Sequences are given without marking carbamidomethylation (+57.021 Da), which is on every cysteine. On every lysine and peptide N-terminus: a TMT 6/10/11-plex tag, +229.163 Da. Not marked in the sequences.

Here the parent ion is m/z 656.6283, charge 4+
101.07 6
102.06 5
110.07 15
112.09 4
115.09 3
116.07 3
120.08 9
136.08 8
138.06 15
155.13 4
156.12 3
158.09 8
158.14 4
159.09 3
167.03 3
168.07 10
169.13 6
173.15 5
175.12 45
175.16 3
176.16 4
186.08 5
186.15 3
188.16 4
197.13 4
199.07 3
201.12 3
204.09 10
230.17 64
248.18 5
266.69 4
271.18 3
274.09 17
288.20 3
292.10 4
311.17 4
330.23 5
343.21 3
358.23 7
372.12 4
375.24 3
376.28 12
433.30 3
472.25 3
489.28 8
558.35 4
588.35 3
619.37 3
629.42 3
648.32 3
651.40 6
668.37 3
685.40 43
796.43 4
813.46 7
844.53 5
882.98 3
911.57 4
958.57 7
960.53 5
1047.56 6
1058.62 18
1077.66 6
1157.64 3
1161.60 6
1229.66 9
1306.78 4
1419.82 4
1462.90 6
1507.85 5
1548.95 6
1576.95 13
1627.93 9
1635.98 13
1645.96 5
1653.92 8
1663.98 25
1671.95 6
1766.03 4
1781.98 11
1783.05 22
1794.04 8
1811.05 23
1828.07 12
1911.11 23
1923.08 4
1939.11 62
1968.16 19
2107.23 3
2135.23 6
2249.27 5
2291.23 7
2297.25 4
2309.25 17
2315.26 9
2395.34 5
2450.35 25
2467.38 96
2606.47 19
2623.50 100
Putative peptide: QKENFKNSFQPVNSLR, probability 0.99
PTMs: only the fixed ones
Calculated monoisotopic mass: 2622.4851 Da
Error: -0.4 ppm
Backbone bonds with an ion: 13 of 15
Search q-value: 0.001
Taxon: Homo sapiens
Measured neutral mass: 2622.484 Da
Identified fragments: 101.07 (Imm-Q), 102.06 (Imm-E), 112.09 (Imm-R-NH3), 120.08 (Imm-F), 158.09 (y1-NH3), 175.12 (y1), 230.17 (tag ion), 271.18 (y2-NH3), 288.20 (y2), 311.17 (internal PVN), 330.23 (a1), 343.21 (y6²⁺), 358.23 (b1), 375.24 (y3), 472.25 (y4-NH3), 489.28 (y4), 588.35 (y5), 668.37 (y6-NH3), 685.40 (y6), 796.43 (y7-NH3), 813.46 (y7), 844.53 (b3), 958.57 (b4), 960.53 (y8), 1047.56 (y9), 1161.60 (y10), 1462.90 (b6), 1548.95 (a7), 1576.95 (b7), 1635.98 (a8), 1645.96 (b8-H2O), 1663.98 (b8), 1783.05 (a9), 1794.04 (b9-NH3), 1811.05 (b9), 1911.11 (a10), 1939.11 (b10), 2107.23 (a12), 2135.23 (b12), 2249.27 (b13), 2623.50 (p)

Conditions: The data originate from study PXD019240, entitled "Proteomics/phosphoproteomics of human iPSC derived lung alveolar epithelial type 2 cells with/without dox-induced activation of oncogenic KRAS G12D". Source species: Homo sapiens. Sample details: strain: iPSC line with NKX2-1 GFP and SFTPC tdTomato reporters; material: iPSC-derived alveolar epithelial type 2 cells; genotype: doxycycline-inducible KRAS G12D in AAVS1; extract: whole proteome; tmt mix: doxycycline vs vehicle. The sample was digested using trypsin. Acquired on Q Exactive HF-X. Fragment peaks have been charge-reduced to 1+ wherever their charge could be determined.